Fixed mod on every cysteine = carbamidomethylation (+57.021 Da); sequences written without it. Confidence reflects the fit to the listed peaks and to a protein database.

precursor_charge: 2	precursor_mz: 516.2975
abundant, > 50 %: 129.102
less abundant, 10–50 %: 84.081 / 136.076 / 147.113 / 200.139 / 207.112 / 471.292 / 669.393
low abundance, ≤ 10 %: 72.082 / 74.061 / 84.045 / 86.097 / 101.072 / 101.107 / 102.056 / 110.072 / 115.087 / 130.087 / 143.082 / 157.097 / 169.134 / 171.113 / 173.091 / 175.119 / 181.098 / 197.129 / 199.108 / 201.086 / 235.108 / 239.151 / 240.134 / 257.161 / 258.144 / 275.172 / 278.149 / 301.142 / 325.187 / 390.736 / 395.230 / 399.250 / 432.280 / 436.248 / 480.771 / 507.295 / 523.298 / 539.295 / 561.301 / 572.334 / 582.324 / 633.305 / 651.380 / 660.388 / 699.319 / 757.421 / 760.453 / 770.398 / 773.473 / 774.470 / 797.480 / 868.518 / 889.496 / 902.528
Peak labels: y1 at 147.113 | y2 at 275.172 | y4 at 471.292 | y5 at 572.334 | y6 at 669.393 | y7 at 797.480 | y7++ at 399.250 | y8 at 868.518 | b2 at 235.108 | b5 at 561.301 | b7 at 757.421 | y1-H2O at 129.102 | y1-NH3 at 130.087 | y2-H2O at 257.161 | y2-NH3 at 258.144 | y6-H2O at 651.380 | y7-NH3++ at 390.736 | a2 at 207.112 | p-H2O++ at 507.295 | int(PVQ) at 325.187 | int(PTPV) at 395.230 | Imm-V at 72.082 | Imm-T at 74.061 | Imm-Q-NH3 at 84.045 | Imm-K-NH3 at 84.081 | Imm-Q at 101.072 | Imm-K at 101.107 | Imm-Y at 136.076
Likeliest peptide: YAKPTPVQK (99%)
Elemental formula: C48H78N12O13 | Calculated mass: 1030.5811 Da | Mass error: -0.7 ppm | Matched intensity: 77% | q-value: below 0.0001 | Observed mass: 1030.580 Da

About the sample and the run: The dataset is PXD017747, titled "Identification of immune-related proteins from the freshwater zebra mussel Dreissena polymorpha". Sample: Dreissena polymorpha. The proteins had been digested by trypsin. The spectra were recorded on Q Exactive HF.